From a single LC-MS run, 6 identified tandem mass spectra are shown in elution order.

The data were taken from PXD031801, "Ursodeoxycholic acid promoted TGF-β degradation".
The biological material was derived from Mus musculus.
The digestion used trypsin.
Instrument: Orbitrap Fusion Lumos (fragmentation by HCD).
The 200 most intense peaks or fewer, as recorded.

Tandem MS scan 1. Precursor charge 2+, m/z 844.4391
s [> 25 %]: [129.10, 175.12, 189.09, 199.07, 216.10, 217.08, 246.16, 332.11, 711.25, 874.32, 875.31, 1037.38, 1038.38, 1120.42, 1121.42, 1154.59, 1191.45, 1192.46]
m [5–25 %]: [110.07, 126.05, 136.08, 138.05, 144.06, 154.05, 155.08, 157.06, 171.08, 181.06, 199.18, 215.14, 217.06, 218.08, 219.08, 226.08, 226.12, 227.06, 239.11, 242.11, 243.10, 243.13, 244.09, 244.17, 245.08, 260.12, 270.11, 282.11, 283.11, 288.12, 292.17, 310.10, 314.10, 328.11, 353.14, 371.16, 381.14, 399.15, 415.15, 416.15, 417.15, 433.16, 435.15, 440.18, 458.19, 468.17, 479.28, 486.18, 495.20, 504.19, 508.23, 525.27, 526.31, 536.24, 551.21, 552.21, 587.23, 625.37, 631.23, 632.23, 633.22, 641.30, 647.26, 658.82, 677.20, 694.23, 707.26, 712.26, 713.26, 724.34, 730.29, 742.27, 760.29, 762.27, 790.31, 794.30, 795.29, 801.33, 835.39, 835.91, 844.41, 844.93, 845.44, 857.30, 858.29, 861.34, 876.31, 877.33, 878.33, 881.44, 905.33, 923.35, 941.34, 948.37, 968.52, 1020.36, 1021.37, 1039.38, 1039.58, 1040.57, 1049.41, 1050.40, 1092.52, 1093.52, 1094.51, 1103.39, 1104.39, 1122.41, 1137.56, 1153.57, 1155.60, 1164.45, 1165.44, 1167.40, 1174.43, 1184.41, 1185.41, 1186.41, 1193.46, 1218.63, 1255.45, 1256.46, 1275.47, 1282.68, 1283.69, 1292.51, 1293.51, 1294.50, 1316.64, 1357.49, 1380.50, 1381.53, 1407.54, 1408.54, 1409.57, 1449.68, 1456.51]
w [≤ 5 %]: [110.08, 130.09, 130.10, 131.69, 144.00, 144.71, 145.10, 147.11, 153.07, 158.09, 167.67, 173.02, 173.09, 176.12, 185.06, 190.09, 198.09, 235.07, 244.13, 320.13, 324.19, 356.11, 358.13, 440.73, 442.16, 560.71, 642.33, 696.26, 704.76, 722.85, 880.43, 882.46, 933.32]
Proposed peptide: EIYKDANTQVHTLR
ID confidence: 90%
PTMs: none
Precursor error: -3.1 ppm
Protein match: Formin-like protein 2 (Fmnl2, A2APV2)
Organism: Mus musculus
Residues the ladder does not order: E1-I2, N7-Q9, H11-L13
Fragment ions: 175.12 (y1) | 1154.59 (y10) | 136.08 (immonium Y) | 215.14 (a2) | 1155.60 (y10 iso1) | 110.07 (immonium H) | 1039.58 (y9) | 968.52 (y8) | 526.31 (y4) | 1282.68 (y11) | 1137.56 (y10-NH3) | 243.13 (b2) | 835.91 (precursor-NH3++) | 625.37 (y5) | 176.12 (y1 iso1) | 158.09 (y1-NH3)

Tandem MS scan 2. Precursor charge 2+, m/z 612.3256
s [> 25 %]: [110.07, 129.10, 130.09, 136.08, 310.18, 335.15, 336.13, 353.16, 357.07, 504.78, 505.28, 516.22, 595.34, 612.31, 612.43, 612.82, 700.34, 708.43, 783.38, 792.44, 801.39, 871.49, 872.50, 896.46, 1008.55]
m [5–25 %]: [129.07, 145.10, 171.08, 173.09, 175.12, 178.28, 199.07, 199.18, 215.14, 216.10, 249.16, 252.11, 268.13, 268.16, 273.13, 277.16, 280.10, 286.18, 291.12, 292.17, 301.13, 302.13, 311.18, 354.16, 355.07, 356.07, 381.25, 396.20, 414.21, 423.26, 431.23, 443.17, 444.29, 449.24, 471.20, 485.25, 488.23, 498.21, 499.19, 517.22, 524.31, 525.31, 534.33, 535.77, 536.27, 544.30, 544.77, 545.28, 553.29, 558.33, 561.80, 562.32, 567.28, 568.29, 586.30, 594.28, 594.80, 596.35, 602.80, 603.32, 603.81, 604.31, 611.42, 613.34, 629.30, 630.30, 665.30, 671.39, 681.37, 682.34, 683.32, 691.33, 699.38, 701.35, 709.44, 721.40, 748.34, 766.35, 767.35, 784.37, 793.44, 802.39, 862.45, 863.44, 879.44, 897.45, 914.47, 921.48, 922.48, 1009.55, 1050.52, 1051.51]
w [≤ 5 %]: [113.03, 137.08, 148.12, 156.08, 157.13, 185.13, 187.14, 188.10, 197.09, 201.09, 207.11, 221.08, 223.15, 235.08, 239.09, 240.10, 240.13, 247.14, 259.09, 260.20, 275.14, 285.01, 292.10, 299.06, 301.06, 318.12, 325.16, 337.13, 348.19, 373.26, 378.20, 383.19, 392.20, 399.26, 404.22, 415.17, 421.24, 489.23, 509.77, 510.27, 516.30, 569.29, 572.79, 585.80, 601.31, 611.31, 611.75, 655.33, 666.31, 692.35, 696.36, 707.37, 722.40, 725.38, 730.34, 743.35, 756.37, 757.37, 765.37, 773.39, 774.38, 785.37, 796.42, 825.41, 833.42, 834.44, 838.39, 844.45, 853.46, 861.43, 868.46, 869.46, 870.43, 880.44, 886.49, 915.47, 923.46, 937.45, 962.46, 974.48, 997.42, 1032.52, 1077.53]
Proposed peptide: TNHYLATLYK
ID confidence: 99%
PTMs: none
Precursor error: +1.7 ppm
Protein match: High affinity 3',5'-cyclic-AMP phosphodiesterase 7A (Pde7a, P70453)
Organism: Mus musculus
Residues the ladder does not order: none
Fragment ions: 310.18 (y2) | 871.49 (y7) | 136.08 (immonium Y) | 504.78 (y8++) | 353.16 (b3) | 708.43 (y6) | 110.07 (immonium H) | 129.10 (y1-H2O) | 783.38 (b7-H2O) | 130.09 (y1-NH3) | 872.50 (y7 iso1) | 505.28 (y8++ iso1) | 595.34 (y5) | 801.39 (b7) | 516.22 (b4) | 335.15 (b3-H2O) | 1008.55 (y8) | 896.46 (b8-H2O) | 336.13 (b3-NH3) | 700.34 (b6) | 603.81 (precursor-NH3++) | 629.30 (b5) | 301.13 (internal HY) | 423.26 (y3) | 604.31 (precursor-NH3++ iso1) | 709.44 (y6 iso1) | 145.10 (internal AT-CO) | 173.09 (internal AT) | 499.19 (b4-NH3) | 524.31 (y4) | 273.13 (internal HY-CO) | 292.17 (y2-H2O) | 268.16 (internal LAT-H2O) | 488.23 (a4) | 683.32 (b6-NH3) | 216.10 (b2) | 449.24 (internal YLAT) | 1009.55 (y8 iso1) | 561.80 (y9++) | 914.47 (b8) | 252.11 (internal NH) | 311.18 (y2 iso1) | 199.07 (b2-NH3) | 802.39 (b7 iso1) | 286.18 (internal LAT) | 701.35 (b6 iso1) | 603.32 (precursor-H2O++) | 517.22 (b4 iso1) | 354.16 (b3 iso1) | 414.21 (internal HYL) | 277.16 (internal YL) | 302.13 (internal HY iso1) | 485.25 (internal HYLA) | 249.16 (internal YL-CO) | 596.35 (y5 iso1) | 525.31 (y4 iso1) | 215.14 (internal TL) | 498.21 (b4-H2O) | 601.31 (a5) | 415.17 (internal NHY) | 915.47 (b8 iso1) | 185.13 (internal LA) | 187.14 (internal TL-CO) | 392.20 (b7-H2O++) | 773.39 (a7) | 325.16 (a3) | 188.10 (a2) | 489.23 (a4 iso1) | 337.13 (b3-NH3 iso1) | 157.13 (internal LA-CO) | 137.08 (immonium Y iso1) | 348.19 (internal YLA) | 399.26 (internal LATL) | 1077.53 (b9)

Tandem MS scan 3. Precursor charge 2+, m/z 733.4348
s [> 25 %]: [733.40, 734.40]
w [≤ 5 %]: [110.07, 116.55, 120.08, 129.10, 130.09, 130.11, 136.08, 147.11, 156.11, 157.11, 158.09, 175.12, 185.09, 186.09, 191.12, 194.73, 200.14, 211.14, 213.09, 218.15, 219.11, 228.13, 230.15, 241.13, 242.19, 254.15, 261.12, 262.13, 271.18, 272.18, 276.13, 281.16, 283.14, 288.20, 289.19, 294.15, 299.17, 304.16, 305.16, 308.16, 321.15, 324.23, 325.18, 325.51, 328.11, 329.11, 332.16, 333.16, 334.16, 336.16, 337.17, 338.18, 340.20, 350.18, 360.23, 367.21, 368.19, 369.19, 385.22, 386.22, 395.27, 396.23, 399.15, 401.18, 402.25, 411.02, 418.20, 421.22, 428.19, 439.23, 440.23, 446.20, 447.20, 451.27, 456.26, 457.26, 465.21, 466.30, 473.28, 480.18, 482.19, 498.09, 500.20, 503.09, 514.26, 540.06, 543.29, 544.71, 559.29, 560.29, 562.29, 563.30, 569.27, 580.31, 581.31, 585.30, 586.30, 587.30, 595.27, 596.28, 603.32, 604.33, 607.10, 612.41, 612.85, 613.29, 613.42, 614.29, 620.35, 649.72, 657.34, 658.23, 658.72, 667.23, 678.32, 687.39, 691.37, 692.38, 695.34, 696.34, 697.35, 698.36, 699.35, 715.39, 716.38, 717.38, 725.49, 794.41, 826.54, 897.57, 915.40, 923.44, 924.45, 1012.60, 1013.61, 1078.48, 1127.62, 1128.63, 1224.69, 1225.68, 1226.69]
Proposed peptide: LKPDDATIPLLAAK
ID confidence: 90%
PTMs: none
Precursor error: -0.1 ppm
Protein match: Tetratricopeptide repeat protein 7B (Ttc7b, E9Q6P5)
Organism: Mus musculus
Residues the ladder does not order: L1-K2, P9-L11
Fragment ions: 129.10 (y1-H2O) | 271.18 (y3-H2O) | 612.41 (y6) | 1224.69 (y12) | 200.14 (y2-H2O) | 1225.68 (y12 iso1) | 612.85 (y12++) | 826.54 (y8) | 1127.62 (y11) | 242.19 (b2) | 147.11 (y1) | 725.49 (y7) | 1012.60 (y10) | 1128.63 (y11 iso1) | 272.18 (y3-H2O iso1) | 897.57 (y9) | 289.19 (y3) | 218.15 (y2) | 1226.69 (y12 iso2) | 130.11 (y1-H2O iso1) | 130.09 (y1-NH3)

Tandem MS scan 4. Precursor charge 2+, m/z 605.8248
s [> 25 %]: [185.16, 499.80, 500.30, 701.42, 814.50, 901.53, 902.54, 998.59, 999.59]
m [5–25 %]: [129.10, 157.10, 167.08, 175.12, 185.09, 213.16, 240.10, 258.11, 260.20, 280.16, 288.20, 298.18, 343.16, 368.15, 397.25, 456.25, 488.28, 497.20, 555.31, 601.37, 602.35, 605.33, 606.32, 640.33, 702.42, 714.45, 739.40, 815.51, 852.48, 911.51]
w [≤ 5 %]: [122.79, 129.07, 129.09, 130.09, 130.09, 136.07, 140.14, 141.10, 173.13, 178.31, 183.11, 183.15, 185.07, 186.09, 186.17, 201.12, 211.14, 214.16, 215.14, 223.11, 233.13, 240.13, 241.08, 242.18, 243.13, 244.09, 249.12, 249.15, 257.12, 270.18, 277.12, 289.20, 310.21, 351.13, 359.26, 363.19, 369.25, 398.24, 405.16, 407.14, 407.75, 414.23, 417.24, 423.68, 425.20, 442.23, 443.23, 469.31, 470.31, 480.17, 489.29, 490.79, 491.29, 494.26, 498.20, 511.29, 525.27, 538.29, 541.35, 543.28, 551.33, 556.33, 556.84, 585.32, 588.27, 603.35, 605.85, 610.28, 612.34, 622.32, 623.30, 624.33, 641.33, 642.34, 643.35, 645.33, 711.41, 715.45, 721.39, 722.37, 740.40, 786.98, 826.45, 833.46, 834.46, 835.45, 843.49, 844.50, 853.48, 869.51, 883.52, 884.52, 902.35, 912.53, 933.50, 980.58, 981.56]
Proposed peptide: (pyro)-QQQELIAELR
ID confidence: 90%
PTMs: cyclisation to pyroglutamate on the N-terminus
Precursor error: -0.3 ppm
Residues the ladder does not order: Q1-Q2
Fragment ions: 488.28 (y4) | 601.37 (y5) | 714.45 (y6) | 497.20 (b4) | 368.15 (b3) | 240.10 (b2) | 288.20 (y2) | 175.12 (y1) | 843.49 (y7) | 715.45 (y6 iso1) | 489.29 (y4 iso1) | 417.24 (y3) | 480.17 (b4-NH3) | 844.50 (y7 iso1) | 351.13 (b3-NH3) | 610.28 (b5) | 498.20 (b4 iso1) | 289.20 (y2 iso1)
Another precursor seems to contribute: VLPSIVNEVLK [z=2] - 213.16 (b2) | 260.20 (y2) | 310.21 (b3) | 359.26 (y3) | 397.25 (b4) | 602.35 (y5) | 701.42 (y6) | 814.50 (y7) | 852.48 (b8) | 901.53 (y8) | 998.59 (y9)

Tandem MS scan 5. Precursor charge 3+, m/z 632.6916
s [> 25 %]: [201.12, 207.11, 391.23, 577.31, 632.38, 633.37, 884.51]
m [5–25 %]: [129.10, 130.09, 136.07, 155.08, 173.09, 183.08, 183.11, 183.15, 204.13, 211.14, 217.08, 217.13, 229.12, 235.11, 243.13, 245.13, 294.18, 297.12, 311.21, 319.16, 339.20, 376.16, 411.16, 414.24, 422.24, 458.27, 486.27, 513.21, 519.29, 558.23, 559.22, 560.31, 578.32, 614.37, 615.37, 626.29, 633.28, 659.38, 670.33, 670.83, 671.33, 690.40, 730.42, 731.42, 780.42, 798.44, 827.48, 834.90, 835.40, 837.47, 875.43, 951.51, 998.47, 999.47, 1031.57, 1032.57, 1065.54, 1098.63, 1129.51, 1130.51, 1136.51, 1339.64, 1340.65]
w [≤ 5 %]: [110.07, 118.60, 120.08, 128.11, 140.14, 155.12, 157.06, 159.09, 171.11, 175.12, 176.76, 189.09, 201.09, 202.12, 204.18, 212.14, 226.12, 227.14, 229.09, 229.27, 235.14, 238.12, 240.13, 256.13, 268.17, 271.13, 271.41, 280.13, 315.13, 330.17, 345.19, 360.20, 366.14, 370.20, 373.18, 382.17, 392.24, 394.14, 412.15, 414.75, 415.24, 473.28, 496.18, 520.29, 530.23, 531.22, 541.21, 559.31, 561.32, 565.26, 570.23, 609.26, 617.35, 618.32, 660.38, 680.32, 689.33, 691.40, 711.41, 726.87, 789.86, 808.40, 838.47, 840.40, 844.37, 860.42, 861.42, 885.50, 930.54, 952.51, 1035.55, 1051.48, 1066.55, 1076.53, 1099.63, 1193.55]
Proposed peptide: (ac)-NIVLTQSPASLAVSLGQR
ID confidence: 90%
PTMs: acetylation on the N-terminus
Precursor error: +2.8 ppm
Residues the ladder does not order: I2-Q6, P8-A9, S10-L11, G16-Q17
Fragment ions: 730.42 (y7) | 560.31 (y5) | 659.38 (y6) | 798.44 (b7) | 731.42 (y7 iso1) | 1098.63 (y11) | 780.42 (b7-H2O) | 473.28 (y4) | 561.32 (y5 iso1) | 711.41 (b6) | 1099.63 (y11 iso1) | 360.20 (y3) | 1035.55 (b10-H2O) | 175.12 (y1) | 930.54 (y9) | 157.06 (b1)
Another precursor seems to contribute: EANNFLWPFK [z=2] - 201.09 (b2) | 294.18 (y2) | 315.13 (b3) | 391.23 (y3) | 577.31 (y4) | 689.33 (b6) | 690.40 (y5) | 837.47 (y6) | 951.51 (y7)

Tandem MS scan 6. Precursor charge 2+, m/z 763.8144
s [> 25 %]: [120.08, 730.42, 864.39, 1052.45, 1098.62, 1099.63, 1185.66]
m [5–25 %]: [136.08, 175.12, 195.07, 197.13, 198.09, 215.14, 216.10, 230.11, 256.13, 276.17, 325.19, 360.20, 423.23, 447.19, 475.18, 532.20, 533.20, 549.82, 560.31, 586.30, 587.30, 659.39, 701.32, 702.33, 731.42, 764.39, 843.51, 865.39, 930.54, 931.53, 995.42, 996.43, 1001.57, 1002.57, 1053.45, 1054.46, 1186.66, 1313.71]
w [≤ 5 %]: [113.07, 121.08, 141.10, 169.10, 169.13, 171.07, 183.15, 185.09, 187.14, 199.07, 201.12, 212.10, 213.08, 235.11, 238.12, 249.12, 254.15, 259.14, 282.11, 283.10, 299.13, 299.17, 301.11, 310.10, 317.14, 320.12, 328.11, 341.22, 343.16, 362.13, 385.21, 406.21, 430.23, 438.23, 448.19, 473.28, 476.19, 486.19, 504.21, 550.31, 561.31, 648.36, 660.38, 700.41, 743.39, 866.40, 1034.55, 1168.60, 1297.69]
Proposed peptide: (pyro)-QTDFGMYDYFTR
ID confidence: 99%
PTMs: cyclisation to pyroglutamate on the N-terminus
Precursor error: -2.7 ppm
Protein match: Phosphatidylinositol 4-kinase alpha (Pi4ka, E9Q3L2)
Organism: Mus musculus
Residues the ladder does not order: Q1-T2
Fragment ions: 1052.45 (y8) | 864.39 (y6) | 120.08 (immonium F) | 586.30 (y4) | 532.20 (b5) | 1053.45 (y8 iso1) | 865.39 (y6 iso1) | 701.32 (y5) | 447.19 (a4) | 175.12 (y1) | 475.18 (b4) | 136.08 (immonium Y) | 995.42 (y7) | 533.20 (b5 iso1) | 587.30 (y4 iso1) | 276.17 (y2) | 1054.46 (y8 iso2) | 996.43 (y7 iso1) | 423.23 (y3) | 195.07 (b2-H2O) | 328.11 (b3) | 504.21 (a5) | 310.10 (b3-H2O) | 259.14 (y2-NH3) | 406.21 (y3-NH3) | 320.12 (internal DFG) | 448.19 (a4 iso1) | 185.09 (a2) | 213.08 (b2) | 121.08 (immonium F iso1)